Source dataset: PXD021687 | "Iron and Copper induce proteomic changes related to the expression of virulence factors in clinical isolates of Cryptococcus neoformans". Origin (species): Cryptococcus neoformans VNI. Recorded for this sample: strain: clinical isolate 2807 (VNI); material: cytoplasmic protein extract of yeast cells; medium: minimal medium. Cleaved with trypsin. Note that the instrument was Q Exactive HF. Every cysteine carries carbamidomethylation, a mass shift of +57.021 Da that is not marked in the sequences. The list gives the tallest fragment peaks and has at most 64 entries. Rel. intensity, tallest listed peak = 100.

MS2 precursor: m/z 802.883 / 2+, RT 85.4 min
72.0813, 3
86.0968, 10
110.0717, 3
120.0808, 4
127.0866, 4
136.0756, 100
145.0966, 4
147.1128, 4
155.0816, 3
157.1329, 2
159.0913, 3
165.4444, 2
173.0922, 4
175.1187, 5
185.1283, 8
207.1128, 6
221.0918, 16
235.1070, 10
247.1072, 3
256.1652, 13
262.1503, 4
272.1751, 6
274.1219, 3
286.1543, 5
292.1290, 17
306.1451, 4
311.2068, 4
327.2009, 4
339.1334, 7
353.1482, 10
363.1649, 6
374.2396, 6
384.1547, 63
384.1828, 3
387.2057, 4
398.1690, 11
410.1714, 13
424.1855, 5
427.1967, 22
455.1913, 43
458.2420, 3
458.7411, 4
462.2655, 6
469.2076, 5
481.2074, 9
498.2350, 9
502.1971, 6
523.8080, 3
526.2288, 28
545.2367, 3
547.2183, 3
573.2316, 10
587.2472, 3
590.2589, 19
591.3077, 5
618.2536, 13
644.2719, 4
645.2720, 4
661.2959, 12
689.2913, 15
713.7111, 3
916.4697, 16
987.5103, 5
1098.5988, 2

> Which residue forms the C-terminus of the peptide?
The residue is arginine (R).

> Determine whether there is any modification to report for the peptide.
No, none to report.

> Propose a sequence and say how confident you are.
YGYAYAPLDESLSR
How sure: 99%

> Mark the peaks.
  86.10 imm(L/I)
  136.08 imm(Y)
  175.12 y1
  207.11 int(YA-CO)
  221.09 b2
  235.11 int(YA)
  262.15 y2
  292.13 int(GYA)
  306.15 int(AYA)
  384.15 b3
  398.17 int(YAY)
  427.20 a4
  455.19 b4
  458.74 y8^2
  462.27 y4
  469.21 int(YAYA)
  590.26 a5
  591.31 y5
  618.25 b5
  661.30 a6
  689.29 b6
  916.47 y8
  987.51 y9

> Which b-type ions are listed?
b2, b3, b4, b5 and b6.

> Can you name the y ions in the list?
y1, y2, y4, y5, y8 and y9.

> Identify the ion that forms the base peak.
You are looking at imm(Y) at m/z 136.0756, which corresponds to the immonium ion of tyrosine.

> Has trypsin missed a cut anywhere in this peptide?
No, none.